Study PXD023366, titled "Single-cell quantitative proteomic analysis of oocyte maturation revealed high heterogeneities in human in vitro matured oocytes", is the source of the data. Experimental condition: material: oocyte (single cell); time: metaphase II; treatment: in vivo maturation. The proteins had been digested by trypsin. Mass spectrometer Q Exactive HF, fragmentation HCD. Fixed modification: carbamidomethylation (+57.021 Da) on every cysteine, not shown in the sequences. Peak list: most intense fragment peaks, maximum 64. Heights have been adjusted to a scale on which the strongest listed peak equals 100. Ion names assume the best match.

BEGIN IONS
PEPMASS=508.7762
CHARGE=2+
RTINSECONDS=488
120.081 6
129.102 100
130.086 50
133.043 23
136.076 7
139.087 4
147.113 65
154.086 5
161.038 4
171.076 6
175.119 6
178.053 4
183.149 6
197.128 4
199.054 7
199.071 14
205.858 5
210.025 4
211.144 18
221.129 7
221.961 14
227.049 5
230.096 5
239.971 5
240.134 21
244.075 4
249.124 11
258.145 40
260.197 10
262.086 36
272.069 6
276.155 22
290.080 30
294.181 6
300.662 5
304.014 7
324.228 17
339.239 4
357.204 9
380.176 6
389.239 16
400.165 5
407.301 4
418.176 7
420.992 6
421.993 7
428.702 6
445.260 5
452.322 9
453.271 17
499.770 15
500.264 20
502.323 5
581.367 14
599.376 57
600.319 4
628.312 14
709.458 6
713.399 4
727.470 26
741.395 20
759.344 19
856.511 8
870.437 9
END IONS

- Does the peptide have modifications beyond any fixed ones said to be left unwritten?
  No, none.

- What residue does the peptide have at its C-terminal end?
  K, that is, lysine.

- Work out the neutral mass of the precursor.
  1015.538 Da, from (m/z − 1.00728) × 2.

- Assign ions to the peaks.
  129.102 -> y(1)-H2O, 130.086 -> y(1)-NH3, 133.043 -> a(1), 147.113 -> y(1), 183.149 -> LP-CO internal, 211.144 -> LP internal, 258.145 -> y(2)-H2O, 262.086 -> a(2), 272.069 -> b(2)-H2O, 276.155 -> y(2), 290.080 -> b(2), 339.239 -> LPK internal, 389.239 -> y(3), 452.322 -> LPKL internal, 499.770 -> p-H2O 2+, 500.264 -> p-NH3 2+, 600.319 -> a(5), 628.312 -> b(5), 709.458 -> y(6)-H2O, 713.399 -> a(6), 727.470 -> y(6), 741.395 -> b(6), 856.511 -> y(7), 870.437 -> b(7)

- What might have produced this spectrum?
  CELPKLEK [near certain, 98%]

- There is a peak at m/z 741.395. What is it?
  The peak at m/z 741.395 belongs to b(6), i.e. the first 6 residues (CELPKL), charge 1+.

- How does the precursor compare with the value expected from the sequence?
  Theoretical m/z 508.7759; mass error +0.6 ppm.